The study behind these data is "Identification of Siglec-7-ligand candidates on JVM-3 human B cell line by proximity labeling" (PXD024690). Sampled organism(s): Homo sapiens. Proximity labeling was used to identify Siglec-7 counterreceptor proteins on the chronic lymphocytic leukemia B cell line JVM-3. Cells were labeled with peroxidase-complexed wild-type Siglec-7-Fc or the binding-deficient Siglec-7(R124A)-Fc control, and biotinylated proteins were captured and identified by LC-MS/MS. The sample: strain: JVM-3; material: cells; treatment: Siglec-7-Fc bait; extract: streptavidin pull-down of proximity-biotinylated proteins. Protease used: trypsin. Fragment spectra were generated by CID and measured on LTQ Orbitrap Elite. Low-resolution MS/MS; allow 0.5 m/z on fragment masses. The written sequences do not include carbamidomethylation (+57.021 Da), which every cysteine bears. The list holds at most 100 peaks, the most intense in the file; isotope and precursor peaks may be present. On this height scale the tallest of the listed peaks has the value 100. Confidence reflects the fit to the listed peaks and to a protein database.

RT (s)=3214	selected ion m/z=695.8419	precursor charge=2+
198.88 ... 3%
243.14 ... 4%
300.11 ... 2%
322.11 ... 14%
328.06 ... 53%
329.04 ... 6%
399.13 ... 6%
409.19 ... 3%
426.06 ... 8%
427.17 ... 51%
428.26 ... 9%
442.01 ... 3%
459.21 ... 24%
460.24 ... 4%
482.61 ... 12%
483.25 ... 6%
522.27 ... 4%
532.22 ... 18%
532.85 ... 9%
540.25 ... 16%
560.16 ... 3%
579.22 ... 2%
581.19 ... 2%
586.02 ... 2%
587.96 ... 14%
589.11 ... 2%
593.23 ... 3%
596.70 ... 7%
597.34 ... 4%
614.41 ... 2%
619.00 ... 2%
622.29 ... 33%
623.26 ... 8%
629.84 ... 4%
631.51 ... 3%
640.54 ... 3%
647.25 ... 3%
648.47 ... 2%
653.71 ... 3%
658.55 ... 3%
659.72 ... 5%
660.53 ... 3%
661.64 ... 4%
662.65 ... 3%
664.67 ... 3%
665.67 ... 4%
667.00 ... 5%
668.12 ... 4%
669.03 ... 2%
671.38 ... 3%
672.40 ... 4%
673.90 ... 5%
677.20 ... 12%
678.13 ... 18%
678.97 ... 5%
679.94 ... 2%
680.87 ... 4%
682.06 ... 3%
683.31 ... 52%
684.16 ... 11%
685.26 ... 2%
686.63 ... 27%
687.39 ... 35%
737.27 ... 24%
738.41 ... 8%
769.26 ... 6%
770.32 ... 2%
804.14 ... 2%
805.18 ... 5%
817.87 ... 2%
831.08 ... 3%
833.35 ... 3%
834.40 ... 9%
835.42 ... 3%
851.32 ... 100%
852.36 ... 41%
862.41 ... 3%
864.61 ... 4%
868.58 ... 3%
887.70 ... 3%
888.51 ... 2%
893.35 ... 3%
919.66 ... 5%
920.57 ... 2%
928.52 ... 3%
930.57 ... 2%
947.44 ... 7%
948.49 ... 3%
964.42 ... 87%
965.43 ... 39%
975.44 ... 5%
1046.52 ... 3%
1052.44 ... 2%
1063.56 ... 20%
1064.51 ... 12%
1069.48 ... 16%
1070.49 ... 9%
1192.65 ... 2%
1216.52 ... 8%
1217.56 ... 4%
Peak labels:
| m/z | ion |
|---|---|
| 851.32 | y6 |
| 964.42 | y7 |
| 328.06 | b3 |
| 427.17 | b4 |
| 852.36 | y6 isotope |
| 965.43 | y7 isotope |
| 622.29 | y4 |
| 686.63 | p-H2O^2 |
| 459.21 | y3 |
| 737.27 | y5 |
| 1063.56 | y8 |
| 532.22 | y8^2 |
| 540.25 | b5 |
| 1069.48 | b9 |
| 587.96 | y9-H2O^2 |
| 322.11 | y2 |
| 1064.51 | y8 isotope |
| 482.61 | y7^2 |
| 834.40 | y6-NH3 |
| 428.26 | b4 isotope |
| 1070.49 | b9 isotope |
| 1216.52 | b10 |
| 738.41 | y5 isotope |
| 623.26 | y4 isotope |
| 947.44 | y7-NH3 |
| 399.13 | a4 |
| 769.26 | b7 |
| 460.24 | y3 isotope |
| 1217.56 | b10 isotope |
| 522.27 | b5-H2O |
| 835.42 | y6-NH3 isotope |
| 409.19 | b4-H2O |
| 948.49 | y7-NH3 isotope |
| 833.35 | y6-H2O |
| 1052.44 | b9-NH3 |
| 770.32 | b7 isotope |
| 300.11 | a3 |
ID: (fo)-GLEVINDYHFR (0.90)
Molecular formula: C63H91N17O19 | Monoisotopic mass: 1389.6677 Da | Explained intensity: 68% | Backbone bonds with an ion: 8 of 10 | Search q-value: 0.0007 | Neutral mass: 1389.669 Da | Residues the ladder does not order: G1-E3